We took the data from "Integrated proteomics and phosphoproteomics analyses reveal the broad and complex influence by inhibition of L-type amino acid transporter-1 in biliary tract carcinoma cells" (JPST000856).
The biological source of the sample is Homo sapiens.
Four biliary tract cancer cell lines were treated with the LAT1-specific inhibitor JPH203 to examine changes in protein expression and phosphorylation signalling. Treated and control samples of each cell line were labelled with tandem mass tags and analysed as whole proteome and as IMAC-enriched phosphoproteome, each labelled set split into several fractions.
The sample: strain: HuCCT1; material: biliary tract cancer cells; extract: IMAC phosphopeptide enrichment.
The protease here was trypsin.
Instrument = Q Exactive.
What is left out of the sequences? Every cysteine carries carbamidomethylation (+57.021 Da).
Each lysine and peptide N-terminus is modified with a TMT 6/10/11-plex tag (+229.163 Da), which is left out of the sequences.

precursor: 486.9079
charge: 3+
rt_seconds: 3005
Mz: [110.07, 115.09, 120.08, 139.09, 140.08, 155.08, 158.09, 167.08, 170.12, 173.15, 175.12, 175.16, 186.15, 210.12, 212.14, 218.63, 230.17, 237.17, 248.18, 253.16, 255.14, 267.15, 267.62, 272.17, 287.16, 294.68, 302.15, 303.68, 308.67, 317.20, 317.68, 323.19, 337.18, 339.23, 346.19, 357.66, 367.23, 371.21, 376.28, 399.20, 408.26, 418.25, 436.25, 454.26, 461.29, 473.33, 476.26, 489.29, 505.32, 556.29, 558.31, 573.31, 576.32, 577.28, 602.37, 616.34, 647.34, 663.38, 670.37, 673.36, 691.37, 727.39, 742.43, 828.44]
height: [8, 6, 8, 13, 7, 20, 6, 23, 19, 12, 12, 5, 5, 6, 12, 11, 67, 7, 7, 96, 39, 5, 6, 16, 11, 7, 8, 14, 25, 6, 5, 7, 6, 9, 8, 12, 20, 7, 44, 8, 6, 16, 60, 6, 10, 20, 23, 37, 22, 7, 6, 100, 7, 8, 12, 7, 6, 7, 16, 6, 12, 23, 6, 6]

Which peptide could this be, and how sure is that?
{"HS[Phospho]PTGPPGFPR": 0.99}

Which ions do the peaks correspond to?
175.12 (y1); 272.17 (y2); 210.12 (y3^2); 476.26 (y4); 573.31 (y5); 287.16 (y5^2); 670.37 (y6); 727.39 (y7); 828.44 (y8); 367.23 (b1); 267.62 (b2^2); 158.09 (y1-17); 255.14 (y2-17); 556.29 (y5-17); 436.25 (b2-98); 218.63 (b2-98^2); 267.15 (b3-98^2); 317.68 (b4-98^2); 357.66 (b4-18^2); 691.37 (b5-98); 346.19 (b5-98^2); 339.23 (a1); 155.08 (int GP); 302.15 (int PGF); 399.20 (int PPGF); 110.07 (imm(H)); 120.08 (imm(F)); 230.17 (intact tag)

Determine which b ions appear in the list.
b1 and b2.

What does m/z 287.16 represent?
The peak at m/z 287.16 comes from y5^2, that is, the last 5 residues (PGFPR), charge 2+.